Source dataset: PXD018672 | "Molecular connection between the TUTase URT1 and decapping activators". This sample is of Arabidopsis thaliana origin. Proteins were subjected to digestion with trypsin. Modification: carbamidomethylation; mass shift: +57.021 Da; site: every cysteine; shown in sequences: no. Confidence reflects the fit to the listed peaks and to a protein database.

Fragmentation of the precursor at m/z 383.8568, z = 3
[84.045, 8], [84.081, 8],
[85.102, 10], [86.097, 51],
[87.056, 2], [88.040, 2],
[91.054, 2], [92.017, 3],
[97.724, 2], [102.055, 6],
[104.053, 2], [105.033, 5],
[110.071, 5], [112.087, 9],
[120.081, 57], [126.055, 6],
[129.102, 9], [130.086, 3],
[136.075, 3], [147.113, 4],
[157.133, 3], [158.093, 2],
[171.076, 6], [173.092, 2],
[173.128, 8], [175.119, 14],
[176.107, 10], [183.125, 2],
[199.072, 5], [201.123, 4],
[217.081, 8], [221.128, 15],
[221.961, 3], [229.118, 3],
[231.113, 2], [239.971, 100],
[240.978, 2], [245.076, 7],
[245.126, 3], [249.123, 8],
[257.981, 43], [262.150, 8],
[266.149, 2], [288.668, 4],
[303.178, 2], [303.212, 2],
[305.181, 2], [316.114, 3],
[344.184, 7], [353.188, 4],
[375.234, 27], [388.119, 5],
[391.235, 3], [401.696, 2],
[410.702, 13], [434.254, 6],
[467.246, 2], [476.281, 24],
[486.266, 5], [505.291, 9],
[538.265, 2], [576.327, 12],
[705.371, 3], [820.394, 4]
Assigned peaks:
- immonium E-H2O, 84.045
- immonium K-NH3, 84.081
- immonium L/I, 86.097
- immonium D, 88.040
- a1, 102.055
- immonium M, 104.053
- immonium R-NH3, 112.087
- y1-NH3, 158.093
- y1, 175.119
- b2-H2O, 199.072
- b2, 217.081
- y5++, 288.668
- y2, 303.212
- int(DEA), 316.114
- y6-H2O++, 344.184
- y6++, 353.188
- y7-H2O++, 401.696
- y7++, 410.702
- y3, 434.254
- y8++, 467.246
- y4, 505.291
- y5, 576.327
- y6, 705.371
- y7, 820.394
Proposed peptide: ESLDEAAMKR
Confidence: 99%
Mass error: -0.9 ppm
Explained intensity: 31%
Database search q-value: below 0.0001
Order taken from the database: E1-S2